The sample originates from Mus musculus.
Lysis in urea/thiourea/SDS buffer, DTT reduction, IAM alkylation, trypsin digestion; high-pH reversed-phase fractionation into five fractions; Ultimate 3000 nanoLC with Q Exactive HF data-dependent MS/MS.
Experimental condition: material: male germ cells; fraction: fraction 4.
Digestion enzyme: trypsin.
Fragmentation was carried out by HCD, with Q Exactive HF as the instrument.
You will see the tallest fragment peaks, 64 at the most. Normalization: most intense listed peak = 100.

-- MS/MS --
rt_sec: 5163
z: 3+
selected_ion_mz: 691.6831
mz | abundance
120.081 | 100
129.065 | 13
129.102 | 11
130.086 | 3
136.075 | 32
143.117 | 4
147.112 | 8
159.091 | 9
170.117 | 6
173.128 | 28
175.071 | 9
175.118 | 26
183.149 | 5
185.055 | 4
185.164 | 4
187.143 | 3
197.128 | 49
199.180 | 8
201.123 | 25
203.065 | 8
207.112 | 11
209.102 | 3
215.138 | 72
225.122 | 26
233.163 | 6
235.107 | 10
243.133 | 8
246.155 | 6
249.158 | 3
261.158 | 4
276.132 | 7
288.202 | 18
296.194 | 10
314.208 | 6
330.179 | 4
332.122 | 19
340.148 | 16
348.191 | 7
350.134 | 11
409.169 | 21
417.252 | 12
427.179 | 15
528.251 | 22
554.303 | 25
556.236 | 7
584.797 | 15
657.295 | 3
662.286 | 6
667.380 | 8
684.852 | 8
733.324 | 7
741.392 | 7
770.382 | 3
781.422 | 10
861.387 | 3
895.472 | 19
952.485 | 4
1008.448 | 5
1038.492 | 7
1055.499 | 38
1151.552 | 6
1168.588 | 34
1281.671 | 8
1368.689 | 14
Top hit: EIDSFLSILC[+57.0215]NNLHELR
Assignment confidence: very strong
Mods: carbamidomethylation on C10; Formula: C90H145N25O29S; Theoretical neutral mass: 2072.0361 Da; Mass error: -4.1 ppm; Explained intensity: 74%; Backbone bonds with an ion: 13 of 16; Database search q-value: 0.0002; Protein: Kinesin-like protein KIF11 (Kif11, Q6P9P6); Species: Mus musculus; Observed mass: 2072.027 Da; Order not fixed by the main ion series: E1-I2, D3-F5
Peak annotations: 120.081 Imm-F | 173.128 internal LS-CO | 175.071 internal DS-CO | 175.118 y1 | 185.055 internal DS-H2O | 201.123 internal LS | 203.065 internal DS | 207.112 internal SF-CO | 215.138 a2 | 225.122 b2-H2O | 233.163 internal FL-CO | 235.107 internal SF | 243.133 b2 | 261.158 internal FL | 288.202 y2 | 296.194 internal LSI-H2O | 314.208 internal LSI | 330.179 internal SFL-H2O | 332.122 internal DSF-H2O | 340.148 b3-H2O | 348.191 internal SFL | 350.134 internal DSF | 417.252 y3 | 427.179 b4-H2O | 528.251 y8++ | 554.303 y4 | 584.797 y9++ | 667.380 y5 | 684.852 y11++ | 741.392 y12++ | 781.422 y6 | 895.472 y7 | 1038.492 y8-NH3 | 1055.499 y8 | 1151.552 y9-NH3 | 1168.588 y9 | 1281.671 y10 | 1368.689 y11